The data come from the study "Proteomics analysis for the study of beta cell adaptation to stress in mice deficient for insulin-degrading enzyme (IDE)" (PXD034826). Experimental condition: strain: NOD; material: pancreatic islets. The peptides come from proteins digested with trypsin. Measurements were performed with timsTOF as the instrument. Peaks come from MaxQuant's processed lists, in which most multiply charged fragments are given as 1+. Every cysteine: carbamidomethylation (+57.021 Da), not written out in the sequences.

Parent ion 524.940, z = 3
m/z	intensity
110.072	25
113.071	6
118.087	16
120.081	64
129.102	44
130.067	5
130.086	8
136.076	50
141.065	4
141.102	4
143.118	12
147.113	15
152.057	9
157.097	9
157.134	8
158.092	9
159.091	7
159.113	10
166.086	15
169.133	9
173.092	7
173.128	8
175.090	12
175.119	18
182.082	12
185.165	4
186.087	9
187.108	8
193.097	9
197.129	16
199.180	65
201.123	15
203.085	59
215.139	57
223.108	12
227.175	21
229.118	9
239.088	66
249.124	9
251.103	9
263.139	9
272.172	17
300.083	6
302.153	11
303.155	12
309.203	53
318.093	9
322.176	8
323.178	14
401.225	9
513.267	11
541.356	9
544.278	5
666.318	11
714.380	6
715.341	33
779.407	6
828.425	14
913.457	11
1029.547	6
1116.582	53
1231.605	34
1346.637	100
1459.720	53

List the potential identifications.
{"ILDDSVEMEIRPR": "99%"}

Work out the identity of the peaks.
y1-NH3 158.092
y1 175.119
a2 199.180
b2 227.175
y2 272.172
internal DDS-H2O 300.083
internal DDS 318.093
y6(2+) 401.225
y4 541.356
y7-NH3 913.457
y8 1029.547
y9 1116.582
y10 1231.605
y11 1346.637
y12 1459.720

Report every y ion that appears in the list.
y1, y2, y4, y6, y8, y9, y10, y11 and y12.

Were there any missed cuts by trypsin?
The peptide contains none.

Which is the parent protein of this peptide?
Dolichyl-diphosphooligosaccharide--protein glycosyltransferase subunit 1 (Rpn1, Q91YQ5), residues 308 to 320.